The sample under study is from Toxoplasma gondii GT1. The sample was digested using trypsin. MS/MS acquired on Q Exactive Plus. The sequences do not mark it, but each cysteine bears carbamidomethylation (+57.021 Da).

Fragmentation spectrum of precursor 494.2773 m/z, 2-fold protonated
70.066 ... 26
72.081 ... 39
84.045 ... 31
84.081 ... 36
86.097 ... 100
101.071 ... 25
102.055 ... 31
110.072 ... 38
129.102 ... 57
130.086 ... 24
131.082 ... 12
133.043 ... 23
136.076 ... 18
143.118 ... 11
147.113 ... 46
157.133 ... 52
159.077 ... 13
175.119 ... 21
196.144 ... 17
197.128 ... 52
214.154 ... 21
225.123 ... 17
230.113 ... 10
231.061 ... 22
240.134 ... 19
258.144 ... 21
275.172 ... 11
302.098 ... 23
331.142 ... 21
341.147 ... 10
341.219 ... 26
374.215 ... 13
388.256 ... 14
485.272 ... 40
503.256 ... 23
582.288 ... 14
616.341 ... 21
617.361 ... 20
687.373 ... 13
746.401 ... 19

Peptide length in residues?
Its length is 8 residues.

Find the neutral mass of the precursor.
Result 986.540 Da; calc: (m/z − 1.00728) × 2.

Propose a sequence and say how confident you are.
QLETQLQK, 0.99

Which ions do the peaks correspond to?
84.045 (imm(E-H2O)), 84.081 (imm(K-NH3)), 86.097 (imm(L/I)), 101.071 (a(1)+), 102.055 (imm(E)), 129.102 (y(1)-H2O+), 130.086 (y(1)-NH3+), 147.113 (y(1)+), 214.154 (a(2)+), 225.123 (b(2)-NH3+), 258.144 (y(2)-NH3+), 275.172 (y(2)+), 388.256 (y(3)+), 485.272 (precursor-H2O++), 582.288 (b(5)-H2O+), 617.361 (y(5)+), 746.401 (y(6)+)

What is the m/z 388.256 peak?
The identity of the m/z 388.256 peak is y(3)+: the last 3 residues (LQK), charge 1+.

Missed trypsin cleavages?
No missed sites.

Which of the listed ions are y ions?
y1, y2, y3, y5 and y6.